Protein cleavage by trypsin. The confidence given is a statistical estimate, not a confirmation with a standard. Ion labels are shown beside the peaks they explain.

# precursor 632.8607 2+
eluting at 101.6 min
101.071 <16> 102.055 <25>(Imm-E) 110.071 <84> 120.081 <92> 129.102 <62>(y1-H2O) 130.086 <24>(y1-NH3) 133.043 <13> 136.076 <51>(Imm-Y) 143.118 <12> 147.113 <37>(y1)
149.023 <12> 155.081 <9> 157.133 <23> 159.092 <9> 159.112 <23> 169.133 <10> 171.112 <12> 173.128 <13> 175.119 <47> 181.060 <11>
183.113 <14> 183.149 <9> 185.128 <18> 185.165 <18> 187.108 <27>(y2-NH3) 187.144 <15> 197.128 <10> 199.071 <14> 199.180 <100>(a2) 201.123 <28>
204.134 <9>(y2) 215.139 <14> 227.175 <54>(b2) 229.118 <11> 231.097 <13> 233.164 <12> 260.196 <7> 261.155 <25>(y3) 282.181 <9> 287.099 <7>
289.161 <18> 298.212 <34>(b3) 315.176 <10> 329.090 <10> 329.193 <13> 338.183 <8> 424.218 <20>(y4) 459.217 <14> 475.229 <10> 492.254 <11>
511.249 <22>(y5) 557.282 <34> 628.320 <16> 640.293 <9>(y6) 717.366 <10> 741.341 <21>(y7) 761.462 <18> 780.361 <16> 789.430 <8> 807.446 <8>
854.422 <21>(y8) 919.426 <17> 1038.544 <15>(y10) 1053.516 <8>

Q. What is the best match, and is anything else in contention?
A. IIAILTESYGGK - 99%

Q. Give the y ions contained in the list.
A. y1, y2, y3, y4, y5, y6, y7, y8 and y10.

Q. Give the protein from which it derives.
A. threonine--tRNA ligase (A0A5K4F761), residues 602 to 613.

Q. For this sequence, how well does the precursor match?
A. Referenced to the computed m/z of 632.8610, the error is -0.5 ppm.